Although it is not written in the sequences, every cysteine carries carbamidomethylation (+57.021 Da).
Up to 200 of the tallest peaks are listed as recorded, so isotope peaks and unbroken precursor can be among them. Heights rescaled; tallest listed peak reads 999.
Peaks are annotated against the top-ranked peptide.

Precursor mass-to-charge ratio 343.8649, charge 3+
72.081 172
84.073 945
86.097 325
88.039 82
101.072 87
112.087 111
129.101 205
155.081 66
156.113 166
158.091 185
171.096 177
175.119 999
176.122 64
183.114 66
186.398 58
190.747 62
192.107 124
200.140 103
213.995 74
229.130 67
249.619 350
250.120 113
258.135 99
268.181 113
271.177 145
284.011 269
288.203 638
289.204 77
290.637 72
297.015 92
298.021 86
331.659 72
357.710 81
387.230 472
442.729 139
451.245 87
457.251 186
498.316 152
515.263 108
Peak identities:
175.119 y1
288.203 y2
451.245 y7^2
515.263 b4
258.135 b4^2
158.091 y1-17
271.177 y2-17
442.729 y7-17^2
268.181 b2-17
192.107 b3-17^2
249.619 b4-17^2
72.081 imm V
86.097 imm L/I
88.039 imm D
101.072 imm Q
112.087 imm R-17
176.122 y1 13C
250.120 b4-17^2 13C
289.204 y2 13C
Hits:
- KRDDQVLR (prob. 99%)
Modified residues: none | Elemental formula: C42H76N16O14 | Precursor mass error: +0.2 ppm | Share of listed intensity explained: 54% | Cleavages seen: 4 of 7 | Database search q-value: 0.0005 | Source protein: Galactokinase (galK, Q97NZ6) | Protein's organism: Streptococcus pneumoniae | Precursor neutral mass: 1028.573 Da | Residues the ladder does not order: R2-D4, Q5-V6

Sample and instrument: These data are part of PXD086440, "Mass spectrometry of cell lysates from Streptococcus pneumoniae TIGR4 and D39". Species listed for the study: Streptococcus pneumoniae TIGR4 and Streptococcus pneumoniae D39. The protease used was trypsin. Spectra from Q Exactive HF.